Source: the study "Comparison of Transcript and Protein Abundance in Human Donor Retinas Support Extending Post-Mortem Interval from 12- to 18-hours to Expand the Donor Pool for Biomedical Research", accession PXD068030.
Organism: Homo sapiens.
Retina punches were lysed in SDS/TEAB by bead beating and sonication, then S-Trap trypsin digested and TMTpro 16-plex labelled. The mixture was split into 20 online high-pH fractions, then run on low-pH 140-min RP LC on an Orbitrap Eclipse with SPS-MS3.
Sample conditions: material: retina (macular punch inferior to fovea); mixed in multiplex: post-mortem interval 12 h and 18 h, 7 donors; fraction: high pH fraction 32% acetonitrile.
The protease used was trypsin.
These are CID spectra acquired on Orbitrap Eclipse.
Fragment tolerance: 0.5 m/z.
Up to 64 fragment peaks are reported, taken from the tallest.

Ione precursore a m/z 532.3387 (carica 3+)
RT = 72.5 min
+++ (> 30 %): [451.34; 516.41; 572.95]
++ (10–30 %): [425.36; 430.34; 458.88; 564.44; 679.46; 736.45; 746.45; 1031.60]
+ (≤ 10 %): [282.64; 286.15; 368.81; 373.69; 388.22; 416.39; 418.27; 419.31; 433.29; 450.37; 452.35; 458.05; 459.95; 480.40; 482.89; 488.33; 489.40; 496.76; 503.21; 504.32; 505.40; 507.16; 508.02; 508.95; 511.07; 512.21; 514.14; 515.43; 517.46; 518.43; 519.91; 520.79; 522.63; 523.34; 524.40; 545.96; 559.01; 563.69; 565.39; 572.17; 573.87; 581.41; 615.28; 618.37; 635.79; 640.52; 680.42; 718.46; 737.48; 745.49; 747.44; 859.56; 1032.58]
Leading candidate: [TMTpro]-ISLQIGDIK[TMTpro] - 0.99
Modifications: a TMTpro tag on the N-terminus and a TMTpro tag on K9
Chemical formula: C60[13C]14H129N13[15N]4O20
Matched intensity: 74%
Bonds covered: 8 of 8
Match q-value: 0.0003
Species: Homo sapiens
Neutral mass: 1593.994 Da
Order taken from the database: none
Interpreted peaks: 373.69 = b(4) 2+ | 418.27 = b(1) | 425.36 = y(5) 2+ | 430.34 = b(5) 2+ | 451.34 = y(1) | 452.35 = y(1) isotope | 458.88 = b(6) 2+ | 516.41 = b(7) 2+ | 545.96 = y(7) 2+ | 564.44 = y(2) | 565.39 = y(2) isotope | 572.95 = b(8) 2+ | 618.37 = b(3) | 679.46 = y(3) | 680.42 = y(3) isotope | 736.45 = y(4) | 737.48 = y(4) isotope | 746.45 = b(4) | 747.44 = b(4) isotope | 859.56 = b(5) | 1031.60 = b(7) | 1032.58 = b(7) isotope